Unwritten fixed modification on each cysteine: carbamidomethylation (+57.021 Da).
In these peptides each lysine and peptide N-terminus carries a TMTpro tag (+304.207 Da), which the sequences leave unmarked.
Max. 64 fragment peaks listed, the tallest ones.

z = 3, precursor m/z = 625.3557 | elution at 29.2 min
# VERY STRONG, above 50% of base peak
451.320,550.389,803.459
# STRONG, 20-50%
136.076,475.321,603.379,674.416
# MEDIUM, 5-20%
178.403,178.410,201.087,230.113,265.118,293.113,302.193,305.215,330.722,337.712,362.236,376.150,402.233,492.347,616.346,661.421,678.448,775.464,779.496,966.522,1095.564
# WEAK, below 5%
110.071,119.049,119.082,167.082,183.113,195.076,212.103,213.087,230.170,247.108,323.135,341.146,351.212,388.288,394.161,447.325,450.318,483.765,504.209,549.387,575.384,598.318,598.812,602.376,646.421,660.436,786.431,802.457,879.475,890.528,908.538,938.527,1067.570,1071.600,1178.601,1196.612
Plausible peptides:
1) GLQAEYETQVK [firm]
PTMs: only the fixed ones | Mass error: +0.6 ppm | Share of listed intensity explained: 81% | Cleavages seen: 10 of 10 | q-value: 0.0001 | Protein match: Rho GTPase-activating protein 4 (ARHGAP4, P98171) | Protein positions: 12-22 | Neutral mass: 1873.045 Da | Stretches of unproven order: none
Peaks accounted for:
m/z 803.459: b5
m/z 451.320: y1
m/z 550.389: y2
m/z 136.076: Y immonium
m/z 603.379: b3
m/z 674.416: b4
m/z 475.321: b2
m/z 966.522: b6
m/z 779.496: y4
m/z 1095.564: b7
m/z 293.113: internal-EY
m/z 678.448: y3
m/z 230.113: internal-TQ
m/z 362.236: b1
m/z 661.421: y3-NH3
m/z 775.464: a5
m/z 376.150: internal-YET-H2O
m/z 201.087: internal-AE
m/z 265.118: internal-EY-CO
m/z 305.215: tag ion
m/z 938.527: a6
m/z 908.538: y5
m/z 1178.601: b8-H2O
m/z 890.528: y5-H2O
m/z 447.325: a2
m/z 646.421: a4
m/z 212.103: internal-TQ-H2O
m/z 1196.612: b8
m/z 575.384: a3
m/z 1067.570: a7
m/z 660.436: y3-H2O
m/z 394.161: internal-YET
m/z 1071.600: y6
m/z 786.431: b5-NH3

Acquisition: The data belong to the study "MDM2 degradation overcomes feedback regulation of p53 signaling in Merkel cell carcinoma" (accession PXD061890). Sample from Homo sapiens. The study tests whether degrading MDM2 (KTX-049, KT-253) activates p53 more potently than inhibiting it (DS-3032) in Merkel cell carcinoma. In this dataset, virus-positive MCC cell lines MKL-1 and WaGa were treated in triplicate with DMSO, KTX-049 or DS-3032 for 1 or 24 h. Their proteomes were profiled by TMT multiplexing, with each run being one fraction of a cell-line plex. The proteins were cleaved with trypsin. The measurements used Orbitrap Fusion Lumos as the mass spectrometer and HCD for fragmentation.